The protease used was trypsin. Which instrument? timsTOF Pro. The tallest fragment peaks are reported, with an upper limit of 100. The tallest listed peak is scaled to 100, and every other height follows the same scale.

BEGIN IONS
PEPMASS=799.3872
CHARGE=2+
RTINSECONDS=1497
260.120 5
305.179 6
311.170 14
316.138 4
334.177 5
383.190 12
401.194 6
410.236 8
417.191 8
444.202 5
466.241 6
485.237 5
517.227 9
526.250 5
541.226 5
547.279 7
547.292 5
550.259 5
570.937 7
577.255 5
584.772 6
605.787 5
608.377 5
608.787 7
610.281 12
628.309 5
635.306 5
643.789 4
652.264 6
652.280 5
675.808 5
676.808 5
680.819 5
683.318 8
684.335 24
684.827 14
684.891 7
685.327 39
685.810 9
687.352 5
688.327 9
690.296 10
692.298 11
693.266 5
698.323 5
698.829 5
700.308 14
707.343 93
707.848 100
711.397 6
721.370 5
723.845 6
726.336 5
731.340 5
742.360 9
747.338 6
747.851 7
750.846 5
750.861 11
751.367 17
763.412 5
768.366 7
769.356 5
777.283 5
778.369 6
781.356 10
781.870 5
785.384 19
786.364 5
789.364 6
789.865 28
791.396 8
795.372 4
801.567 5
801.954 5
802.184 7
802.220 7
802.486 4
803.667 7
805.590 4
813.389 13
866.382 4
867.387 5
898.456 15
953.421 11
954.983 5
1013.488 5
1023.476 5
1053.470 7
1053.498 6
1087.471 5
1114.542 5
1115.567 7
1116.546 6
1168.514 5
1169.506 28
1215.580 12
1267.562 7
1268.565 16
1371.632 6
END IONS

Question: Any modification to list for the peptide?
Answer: No, none to report.

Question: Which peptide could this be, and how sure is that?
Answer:
1. PSPTTTDLTHQNTGK (prob. 99%)

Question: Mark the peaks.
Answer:
y3	305.179
b4	383.190
b10²⁺	526.250
y5	547.279
y6	684.335
y13-NH3²⁺	698.829
b7	700.308
y13²⁺	707.343
y13²⁺ 13C	707.848
b14²⁺	726.336
y14²⁺	750.861
y14²⁺ 13C	751.367
y7-NH3	768.366
y7	785.384
b8-H2O	795.372
b8	813.389
y8	898.456
y9	1013.488
y10	1114.542
y11	1215.580